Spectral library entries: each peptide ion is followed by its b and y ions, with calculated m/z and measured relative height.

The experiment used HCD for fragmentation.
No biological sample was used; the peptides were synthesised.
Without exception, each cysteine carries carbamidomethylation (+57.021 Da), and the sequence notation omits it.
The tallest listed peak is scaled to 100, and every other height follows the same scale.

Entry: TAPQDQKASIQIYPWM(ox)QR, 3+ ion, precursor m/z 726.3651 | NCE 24
173.092 7 b2
367.176 13 y5²⁺
448.708 9 y6²⁺
569.279 1 y8²⁺
584.801 9 b11²⁺
636.292 2 y4
641.344 6 b12²⁺
669.337 100 y10²⁺
704.856 1 y11²⁺
722.875 3 b13²⁺
733.345 48 y5
832.932 2 y13²⁺
890.446 4 y14²⁺
896.408 17 y6
927.453 1 b9
954.475 2 y15²⁺
1003.002 17 y16²⁺
1009.492 8 y7
1040.537 2 b10
1137.551 3 y8
1168.596 2 b11
1281.680 2 b12

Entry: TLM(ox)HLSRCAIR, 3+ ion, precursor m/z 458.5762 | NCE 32
175.119 17 y1
215.139 19 b2
338.190 19 y5²⁺
359.240 2 y3
381.706 23 y6²⁺
438.248 38 y7²⁺
506.777 100 y8²⁺
519.271 6 y4
580.295 85 y9²⁺
636.837 11 y10²⁺

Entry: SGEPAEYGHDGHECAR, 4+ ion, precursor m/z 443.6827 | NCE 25
145.061 12 b2
274.103 8 b3
365.158 4 y6²⁺
401.165 3 y10³⁺
406.187 2 y3
422.672 2 y7²⁺
467.858 6 y12³⁺
491.201 3 y8²⁺
500.209 100 y13³⁺
519.712 8 y9²⁺
535.229 3 y4
601.244 12 y10²⁺
665.765 13 y11²⁺
701.284 17 y12²⁺
729.310 1 y6
749.810 6 y13²⁺
844.337 1 y7

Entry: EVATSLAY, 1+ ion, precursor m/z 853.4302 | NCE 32
182.081 12 y1
229.118 72 b2
253.118 50 y2
300.155 100 b3
401.203 54 b4
488.235 18 b5
601.319 25 b6
672.356 19 b7

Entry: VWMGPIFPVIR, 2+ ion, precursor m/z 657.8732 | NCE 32
175.119 4 y1
286.155 72 b2
288.203 1 y2
417.195 2 b3
421.268 11 y7²⁺
449.779 3 y8²⁺
474.217 5 b4
484.324 18 y4
631.393 16 y5
744.477 4 y6
841.529 47 y7
898.551 97 y8
1029.591 100 y9
1215.671 2 y10

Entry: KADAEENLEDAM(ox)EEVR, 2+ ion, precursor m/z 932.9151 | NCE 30
175.119 62 y1
200.139 38 b2
274.187 77 y2
315.166 77 b3
386.203 31 b4
403.230 23 y3
515.246 54 b5
532.273 15 y4
644.289 62 b6
679.308 15 y5
750.345 92 y6
758.332 31 b7
865.372 77 y7
871.416 38 b8
994.415 100 y8
1000.458 31 b9
1107.499 46 y9
1115.485 46 b10
1221.542 46 y10
1350.584 38 y11
1479.627 8 y12

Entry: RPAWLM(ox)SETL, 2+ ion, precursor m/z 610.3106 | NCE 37
132.102 48 y1
233.150 59 y2
254.161 13 b2
312.684 6 b5²⁺
325.198 15 b3
386.202 9 b6²⁺
429.718 6 b7²⁺
511.278 59 b4
624.362 100 b5
771.397 36 b6
858.429 23 b7
987.472 37 b8

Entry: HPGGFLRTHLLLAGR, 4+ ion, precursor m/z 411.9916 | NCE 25
175.119 4 y1
208.634 4 y4²⁺
232.140 6 y2
235.119 15 b2
265.176 2 y5²⁺
303.178 42 y3
335.179 7 b9³⁺
372.874 12 b10³⁺
410.568 11 b11³⁺
416.262 100 y4
433.735 11 b8²⁺
448.263 3 b12³⁺
451.942 2 y12³⁺
470.949 4 y13³⁺
502.265 87 b9²⁺
503.300 77 y14³⁺
529.346 36 y5
558.807 48 b10²⁺
575.364 2 y10²⁺
615.349 11 b11²⁺
642.430 5 y6
648.899 1 y11²⁺
677.409 6 y12²⁺
705.920 21 y13²⁺
866.463 5 b8

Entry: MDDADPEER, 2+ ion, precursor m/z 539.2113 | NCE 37
175.119 13 y1
247.075 9 b2
304.162 19 y2
362.102 9 b3
530.257 100 y4
645.284 5 y5
716.321 7 y6
831.348 12 y7
946.375 16 y8

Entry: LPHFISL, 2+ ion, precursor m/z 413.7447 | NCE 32
110.071 26 imm H
132.102 100 y1
219.134 87 y2
348.203 42 b3
495.271 72 b4
608.355 33 b5
695.388 11 b6
713.398 14 y6

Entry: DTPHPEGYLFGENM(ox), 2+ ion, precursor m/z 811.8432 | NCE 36
166.053 75 y1
217.082 3 b2
280.096 100 y2
314.135 2 b3
409.139 3 y3
451.194 52 b4
466.160 11 y4
548.246 3 b5
607.777 2 b11²⁺
613.229 8 y5
677.289 10 b6
726.313 2 y6
734.310 11 b7
897.374 38 b8
1010.458 49 b9
1157.526 21 b10
1214.548 10 b11
1343.590 7 b12
1457.633 2 b13

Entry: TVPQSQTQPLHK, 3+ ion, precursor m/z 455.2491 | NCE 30
147.113 7 y1
201.123 37 b2
247.658 4 y4²⁺
284.172 25 y2
397.256 4 y3
469.756 2 y8²⁺
494.309 62 y4
533.786 6 y9²⁺
582.312 100 y10²⁺
622.367 3 y5
723.415 12 y6
851.473 5 y7
938.505 50 y8
1066.564 6 y9

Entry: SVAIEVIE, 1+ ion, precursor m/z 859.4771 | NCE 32
187.108 23 b2
258.145 100 b3
261.145 26 y2
371.229 47 b4
489.255 7 y4
500.271 70 b5
599.340 28 b6